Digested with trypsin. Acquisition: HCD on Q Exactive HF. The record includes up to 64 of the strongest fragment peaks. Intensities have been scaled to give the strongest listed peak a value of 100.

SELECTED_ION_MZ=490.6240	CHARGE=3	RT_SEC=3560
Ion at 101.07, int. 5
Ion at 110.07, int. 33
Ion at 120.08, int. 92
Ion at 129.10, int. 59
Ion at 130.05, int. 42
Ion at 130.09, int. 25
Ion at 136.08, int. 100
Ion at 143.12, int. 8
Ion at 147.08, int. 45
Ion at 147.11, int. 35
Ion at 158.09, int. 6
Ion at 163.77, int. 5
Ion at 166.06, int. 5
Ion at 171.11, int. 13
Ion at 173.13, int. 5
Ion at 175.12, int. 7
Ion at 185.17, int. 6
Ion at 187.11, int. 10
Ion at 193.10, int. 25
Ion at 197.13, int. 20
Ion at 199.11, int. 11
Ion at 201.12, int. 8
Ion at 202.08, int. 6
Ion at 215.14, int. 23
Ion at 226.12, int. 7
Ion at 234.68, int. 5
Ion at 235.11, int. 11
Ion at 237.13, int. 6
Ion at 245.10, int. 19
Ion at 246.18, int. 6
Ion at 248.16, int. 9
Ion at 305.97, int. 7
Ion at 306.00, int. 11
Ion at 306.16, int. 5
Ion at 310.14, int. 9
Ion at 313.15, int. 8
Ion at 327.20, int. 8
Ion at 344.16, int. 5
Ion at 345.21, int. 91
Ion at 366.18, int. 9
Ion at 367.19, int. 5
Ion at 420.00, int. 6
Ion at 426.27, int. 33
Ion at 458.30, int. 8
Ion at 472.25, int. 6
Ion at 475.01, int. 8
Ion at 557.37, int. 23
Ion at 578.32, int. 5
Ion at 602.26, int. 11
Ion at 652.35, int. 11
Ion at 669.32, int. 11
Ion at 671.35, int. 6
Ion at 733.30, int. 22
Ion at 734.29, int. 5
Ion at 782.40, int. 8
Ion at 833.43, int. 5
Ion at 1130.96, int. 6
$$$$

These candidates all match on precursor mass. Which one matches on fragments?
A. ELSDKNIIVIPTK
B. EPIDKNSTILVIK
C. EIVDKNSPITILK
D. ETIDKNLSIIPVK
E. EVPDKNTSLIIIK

Answer: A
b and y ion matches: 5 for A, 1 for B, 1 for C, 2 for D and 1 for E.

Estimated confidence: confident
Ions assigned: {"y1": 147.11, "y2": 248.16, "y3": 345.21, "y4": 458.30, "y5": 557.37, "y1-H2O": 129.10, "y1-NH3": 130.09, "y3-H2O": 327.20, "b6-H2O": 669.32, "b7-H2O": 782.40, "a2": 215.14}